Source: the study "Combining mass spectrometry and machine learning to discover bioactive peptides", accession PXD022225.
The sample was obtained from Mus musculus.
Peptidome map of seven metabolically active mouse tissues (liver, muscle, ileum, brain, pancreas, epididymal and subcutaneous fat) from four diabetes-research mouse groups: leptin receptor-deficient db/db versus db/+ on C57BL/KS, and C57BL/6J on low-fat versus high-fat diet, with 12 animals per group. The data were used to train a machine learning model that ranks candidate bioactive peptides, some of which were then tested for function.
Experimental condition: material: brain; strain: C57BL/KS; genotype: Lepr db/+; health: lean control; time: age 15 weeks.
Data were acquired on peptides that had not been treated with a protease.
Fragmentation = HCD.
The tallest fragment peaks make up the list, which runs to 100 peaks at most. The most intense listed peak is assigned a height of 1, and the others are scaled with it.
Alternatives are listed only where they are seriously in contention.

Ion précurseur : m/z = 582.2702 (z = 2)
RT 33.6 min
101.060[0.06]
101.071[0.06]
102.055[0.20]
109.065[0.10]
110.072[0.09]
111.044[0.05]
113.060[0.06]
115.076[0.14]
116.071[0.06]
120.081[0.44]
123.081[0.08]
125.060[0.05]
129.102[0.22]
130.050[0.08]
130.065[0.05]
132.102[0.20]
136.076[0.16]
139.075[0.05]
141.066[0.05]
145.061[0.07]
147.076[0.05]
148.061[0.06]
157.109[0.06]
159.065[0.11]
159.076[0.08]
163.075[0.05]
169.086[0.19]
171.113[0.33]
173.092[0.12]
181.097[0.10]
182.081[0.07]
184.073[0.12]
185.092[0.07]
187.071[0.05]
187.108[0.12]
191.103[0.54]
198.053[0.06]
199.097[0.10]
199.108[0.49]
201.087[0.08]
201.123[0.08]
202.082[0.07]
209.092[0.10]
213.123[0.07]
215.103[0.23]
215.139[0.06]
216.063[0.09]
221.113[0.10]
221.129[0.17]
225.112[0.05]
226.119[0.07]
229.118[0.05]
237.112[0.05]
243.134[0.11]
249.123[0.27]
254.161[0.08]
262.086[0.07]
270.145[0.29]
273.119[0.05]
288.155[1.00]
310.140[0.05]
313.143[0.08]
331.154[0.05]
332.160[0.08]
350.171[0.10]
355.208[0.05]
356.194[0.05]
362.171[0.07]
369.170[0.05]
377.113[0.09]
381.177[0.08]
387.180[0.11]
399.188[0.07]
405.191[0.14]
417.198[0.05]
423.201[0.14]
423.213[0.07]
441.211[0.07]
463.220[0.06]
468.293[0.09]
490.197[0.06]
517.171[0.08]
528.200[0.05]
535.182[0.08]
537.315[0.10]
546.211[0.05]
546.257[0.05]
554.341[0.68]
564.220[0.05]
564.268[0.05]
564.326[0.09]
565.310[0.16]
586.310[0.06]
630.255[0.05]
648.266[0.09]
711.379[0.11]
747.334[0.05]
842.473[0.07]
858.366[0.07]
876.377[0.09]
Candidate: GTNM[Oxidation]DIVEPTA, probability 0.99
Calculated mass: 1162.5176 Da
Error: +7.1 ppm
Explained intensity: 26%
Backbone bonds with an ion: 7 of 10
Neutral mass: 1162.526 Da
Order not fixed by the main ion series: G1-T2, M4-D5, T10-A11
Fragment matches: imm. E = 102.055, b2-H2O = 141.066, b2 = 159.076, y2-H2O = 173.092, y2 = 191.103, y3-H2O = 270.145, b3 = 273.119, y3 = 288.155, internal NM[Oxidation]D = 377.113, y4-H2O = 399.188, y4 = 417.198, internal NM[Oxidation]DI = 490.197, b5-H2O = 517.171, b5 = 535.182, b6-H2O = 630.255, b6 = 648.266, b7 = 747.334, b8-H2O = 858.366, b8 = 876.377